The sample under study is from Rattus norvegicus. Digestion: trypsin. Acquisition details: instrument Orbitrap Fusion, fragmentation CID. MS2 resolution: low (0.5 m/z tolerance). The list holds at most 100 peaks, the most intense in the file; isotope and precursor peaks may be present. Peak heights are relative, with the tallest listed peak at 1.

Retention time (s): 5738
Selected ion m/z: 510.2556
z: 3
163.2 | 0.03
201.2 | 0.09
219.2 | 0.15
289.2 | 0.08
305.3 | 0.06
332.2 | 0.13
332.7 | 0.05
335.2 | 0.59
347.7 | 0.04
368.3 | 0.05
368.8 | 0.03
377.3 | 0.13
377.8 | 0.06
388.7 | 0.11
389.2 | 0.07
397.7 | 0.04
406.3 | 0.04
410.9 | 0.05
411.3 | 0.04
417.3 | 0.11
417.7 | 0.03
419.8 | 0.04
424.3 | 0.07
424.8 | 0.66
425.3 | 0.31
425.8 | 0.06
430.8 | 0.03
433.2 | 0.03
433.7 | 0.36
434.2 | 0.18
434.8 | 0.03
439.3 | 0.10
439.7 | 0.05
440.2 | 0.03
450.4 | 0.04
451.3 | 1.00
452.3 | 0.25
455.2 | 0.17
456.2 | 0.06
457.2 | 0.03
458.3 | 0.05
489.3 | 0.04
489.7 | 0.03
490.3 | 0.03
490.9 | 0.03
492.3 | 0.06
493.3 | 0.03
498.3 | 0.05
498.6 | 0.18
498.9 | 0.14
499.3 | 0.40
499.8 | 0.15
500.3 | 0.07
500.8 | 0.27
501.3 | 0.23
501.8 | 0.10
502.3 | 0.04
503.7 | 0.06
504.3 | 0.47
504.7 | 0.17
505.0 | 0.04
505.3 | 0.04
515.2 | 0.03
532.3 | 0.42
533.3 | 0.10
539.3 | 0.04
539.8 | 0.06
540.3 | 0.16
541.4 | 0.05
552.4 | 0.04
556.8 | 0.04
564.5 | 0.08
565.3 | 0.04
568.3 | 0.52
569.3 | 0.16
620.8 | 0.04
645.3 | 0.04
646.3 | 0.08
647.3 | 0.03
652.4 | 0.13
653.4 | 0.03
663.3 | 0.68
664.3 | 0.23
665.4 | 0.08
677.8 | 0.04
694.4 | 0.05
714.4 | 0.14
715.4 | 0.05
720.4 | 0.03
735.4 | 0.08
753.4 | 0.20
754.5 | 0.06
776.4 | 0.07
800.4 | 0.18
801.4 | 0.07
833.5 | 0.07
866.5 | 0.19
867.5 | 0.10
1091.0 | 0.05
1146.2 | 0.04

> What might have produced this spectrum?
[+304.2054]-EAFTIMDQNR
Assignment confidence: 99%

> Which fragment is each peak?
289.2: y2, 332.2: y5 2+, 377.3: b4 2+, 388.7: y6 2+, 406.3: a1, 417.3: y3, 424.8: b5-H2O 2+, 433.7: b5 2+, 434.2: b1, 439.3: y7 2+, 499.3: b6 2+, 504.3: precursor-H2O 3+, 515.2: y4-NH3, 532.3: y4, 533.3: y4 isotope, 556.8: b7 2+, 620.8: b8 2+, 652.4: b3, 653.4: b3 isotope, 663.3: y5, 664.3: y5 isotope, 677.8: b9 2+, 735.4: b4-H2O, 753.4: b4, 754.5: b4 isotope, 776.4: y6, 866.5: b5, 867.5: b5 isotope

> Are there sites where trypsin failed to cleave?
Missed sites: 0.

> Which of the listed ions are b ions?
b1, b3, b4, b5, b6, b7, b8 and b9.

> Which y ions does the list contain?
y2, y3, y4, y5, y6 and y7.